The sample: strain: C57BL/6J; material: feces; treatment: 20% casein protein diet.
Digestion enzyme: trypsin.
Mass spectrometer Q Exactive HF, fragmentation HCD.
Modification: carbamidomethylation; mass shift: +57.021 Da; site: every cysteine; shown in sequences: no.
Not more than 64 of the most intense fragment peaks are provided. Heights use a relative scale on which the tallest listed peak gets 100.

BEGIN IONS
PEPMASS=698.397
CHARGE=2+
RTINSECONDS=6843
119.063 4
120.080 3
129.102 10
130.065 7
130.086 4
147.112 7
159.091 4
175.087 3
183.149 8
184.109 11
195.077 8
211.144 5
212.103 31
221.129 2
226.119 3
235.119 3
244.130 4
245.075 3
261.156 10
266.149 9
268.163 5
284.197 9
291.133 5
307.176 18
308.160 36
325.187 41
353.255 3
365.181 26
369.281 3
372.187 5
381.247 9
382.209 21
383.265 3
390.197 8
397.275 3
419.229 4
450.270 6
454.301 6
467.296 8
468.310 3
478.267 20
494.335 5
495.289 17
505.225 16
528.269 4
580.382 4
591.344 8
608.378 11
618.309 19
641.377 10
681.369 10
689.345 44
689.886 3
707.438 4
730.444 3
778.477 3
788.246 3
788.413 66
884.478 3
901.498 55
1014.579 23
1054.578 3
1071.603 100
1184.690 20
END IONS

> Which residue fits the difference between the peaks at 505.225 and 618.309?
That is a gap of 113.084, so it matches leucine or isoleucine (L/I) (residue mass 113.084).

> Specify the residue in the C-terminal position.
It is lysine (K).

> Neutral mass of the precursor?
With 1.00728 as the proton mass, (m/z − 1.00728) × 2 = 1394.779 Da.

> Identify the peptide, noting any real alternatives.
NPLGLIVALDENK (prob. 99%)

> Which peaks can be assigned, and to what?
y1-H2O (129.102), y1-NH3 (130.086), y1 (147.112), int. PL-CO (183.149), a2 (184.109), b2-NH3 (195.077), int. PL (211.144), b2 (212.103), y2-NH3 (244.130), int. DE (245.075), y2 (261.156), int. PLG (268.163), int. LGL (284.197), b3-H2O (307.176), b3-NH3 (308.160), b3 (325.187), b4-NH3 (365.181), y3-H2O (372.187), int. PLGL (381.247), b4 (382.209), int. GLIV (383.265), y3 (390.197), a5 (467.296), b5-NH3 (478.267), int. PLGLI (494.335), b5 (495.289), y4 (505.225), a6 (580.382), b6-NH3 (591.344), b6 (608.378), y5 (618.309), y12 2+ (641.377), y6 (689.345), parent-NH3 2+ (689.886), b7 (707.438), b8 (778.477), y7 (788.413), y8-NH3 (884.478), y8 (901.498), y9 (1014.579), y10-NH3 (1054.578), y10 (1071.603), y11 (1184.690)

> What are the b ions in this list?
b2, b3, b4, b5, b6, b7 and b8.

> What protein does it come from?
Sucrase-isomaltase, intestinal (Mgam, A0A571BF69, Mus musculus), residues 810 to 822.